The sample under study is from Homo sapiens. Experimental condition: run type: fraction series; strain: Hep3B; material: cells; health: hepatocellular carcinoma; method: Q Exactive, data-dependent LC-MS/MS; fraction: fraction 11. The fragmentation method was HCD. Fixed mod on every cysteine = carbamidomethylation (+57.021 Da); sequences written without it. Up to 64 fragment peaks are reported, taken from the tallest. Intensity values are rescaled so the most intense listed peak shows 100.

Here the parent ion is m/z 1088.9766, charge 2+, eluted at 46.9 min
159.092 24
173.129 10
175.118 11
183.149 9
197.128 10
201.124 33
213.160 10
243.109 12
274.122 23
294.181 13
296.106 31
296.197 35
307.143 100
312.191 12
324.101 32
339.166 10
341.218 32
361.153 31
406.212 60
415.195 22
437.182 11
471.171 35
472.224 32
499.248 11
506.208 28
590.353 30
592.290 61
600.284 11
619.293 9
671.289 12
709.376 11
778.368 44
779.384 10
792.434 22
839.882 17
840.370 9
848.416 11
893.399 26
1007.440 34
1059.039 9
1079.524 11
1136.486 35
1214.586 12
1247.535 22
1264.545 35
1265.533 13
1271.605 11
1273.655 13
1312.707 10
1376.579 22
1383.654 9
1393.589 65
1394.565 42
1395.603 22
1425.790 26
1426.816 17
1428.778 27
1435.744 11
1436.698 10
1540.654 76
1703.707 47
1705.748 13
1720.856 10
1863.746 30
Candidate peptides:
1. ISICYFEQENDWWVCK (firm, 99%)
Mods: only the fixed ones
Monoisotopic mass: 2175.9394 Da
Intensity explained: 57%
Bond coverage: 13 of 15
Protein match: Actin-related protein 2/3 complex subunit 1B (ARPC1B, O15143)
Organism: Homo sapiens
Interpreted peaks: 159.09 (imm(W)) | 173.13 (a2) | 201.12 (b2) | 274.12 (int. IC) | 296.11 (int. CY-CO) | 296.20 (b3-H2O) | 307.14 (y2) | 324.10 (int. CY) | 361.15 (int. SIC) | 406.21 (y3) | 437.18 (int. ICY) | 471.17 (int. CYF) | 592.29 (y4) | 619.29 (b5-H2O) | 778.37 (y5) | 893.40 (y6) | 1007.44 (y7) | 1136.49 (y8) | 1264.55 (y9) | 1393.59 (y10) | 1540.65 (y11) | 1703.71 (y12) | 1863.75 (y13)